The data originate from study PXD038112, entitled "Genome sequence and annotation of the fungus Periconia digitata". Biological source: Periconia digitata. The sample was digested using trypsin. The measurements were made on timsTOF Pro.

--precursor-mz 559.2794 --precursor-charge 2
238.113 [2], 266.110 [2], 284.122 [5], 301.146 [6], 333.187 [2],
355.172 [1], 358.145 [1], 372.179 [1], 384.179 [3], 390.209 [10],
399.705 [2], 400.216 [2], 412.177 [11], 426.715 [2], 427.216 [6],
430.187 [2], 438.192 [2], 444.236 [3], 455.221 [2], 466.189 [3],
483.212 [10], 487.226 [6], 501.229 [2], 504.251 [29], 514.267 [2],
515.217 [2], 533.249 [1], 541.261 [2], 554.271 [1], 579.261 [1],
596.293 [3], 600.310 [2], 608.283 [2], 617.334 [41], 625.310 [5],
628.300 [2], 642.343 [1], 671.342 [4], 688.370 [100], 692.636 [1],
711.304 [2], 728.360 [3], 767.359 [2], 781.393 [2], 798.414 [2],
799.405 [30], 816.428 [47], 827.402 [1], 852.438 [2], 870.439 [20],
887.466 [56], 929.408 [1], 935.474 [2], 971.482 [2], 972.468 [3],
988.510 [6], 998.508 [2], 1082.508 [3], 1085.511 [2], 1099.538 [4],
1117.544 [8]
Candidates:
1. ETAQAINGWK | high, 99%
Mods: none
Elemental formula: C49H76N14O16
Share of listed intensity explained: 84%
Bonds covered: 8 of 9
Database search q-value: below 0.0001
Taxon: Periconia digitata
Measured neutral mass: 1116.544 Da
What each peak is:
333.187 → y2+
390.209 → y3+
504.251 → y4+
617.334 → y5+
688.370 → y6+
816.428 → y7+
887.466 → y8+
444.236 → y8++
988.510 → y9+
430.187 → b4+
501.229 → b5+
487.226 → y4-NH3+
600.310 → y5-NH3+
671.342 → y6-NH3+
799.405 → y7-NH3+
870.439 → y8-NH3+
971.482 → y9-NH3+
284.122 → b3-H2O+
412.177 → b4-H2O+
483.212 → b5-H2O+
596.293 → b6-H2O+
767.359 → b8-H2O+
1117.544 → prec+
301.146 → internal-TAQ
358.145 → internal-NGW